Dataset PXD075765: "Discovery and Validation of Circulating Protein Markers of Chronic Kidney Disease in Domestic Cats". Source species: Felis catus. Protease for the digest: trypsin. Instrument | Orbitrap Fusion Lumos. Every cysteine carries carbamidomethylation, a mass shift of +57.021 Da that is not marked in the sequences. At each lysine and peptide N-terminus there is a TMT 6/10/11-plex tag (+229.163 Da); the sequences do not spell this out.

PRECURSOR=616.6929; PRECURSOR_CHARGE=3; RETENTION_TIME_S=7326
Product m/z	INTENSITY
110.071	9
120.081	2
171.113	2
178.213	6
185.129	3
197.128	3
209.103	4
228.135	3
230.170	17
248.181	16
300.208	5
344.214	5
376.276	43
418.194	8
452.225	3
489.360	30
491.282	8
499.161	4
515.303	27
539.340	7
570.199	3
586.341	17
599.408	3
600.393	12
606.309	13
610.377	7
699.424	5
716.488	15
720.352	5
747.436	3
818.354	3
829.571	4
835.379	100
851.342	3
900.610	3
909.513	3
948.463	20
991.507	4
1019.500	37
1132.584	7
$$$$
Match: NFDNDIALVQLK
Probability correct: 99%
Competing matches: nothing close
Chemical formula: C78[13C]8H140N18[15N]2O24
Monoisotopic mass: 1847.0558 Da
Precursor mass error: +0.6 ppm
Matched intensity: 71%
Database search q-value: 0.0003
Protein: Complement C1s (C1S, A0ABI7YR20)
Taxon: Felis catus
Precursor neutral mass: 1847.057 Da
Interpreted peaks: 120.081 is imm. F, 185.129 is int. IA, 228.135 is int. VQ, 230.170 is tag ion, 344.214 is b1, 376.276 is y1, 489.360 is y2, 491.282 is b2, 599.408 is y3-18, 600.393 is y3-17, 606.309 is b3, 716.488 is y4, 720.352 is b4, 818.354 is b5-17, 829.571 is y5, 835.379 is b5, 900.610 is y6, 948.463 is b6, 991.507 is a7, 1019.500 is b7, 1132.584 is b8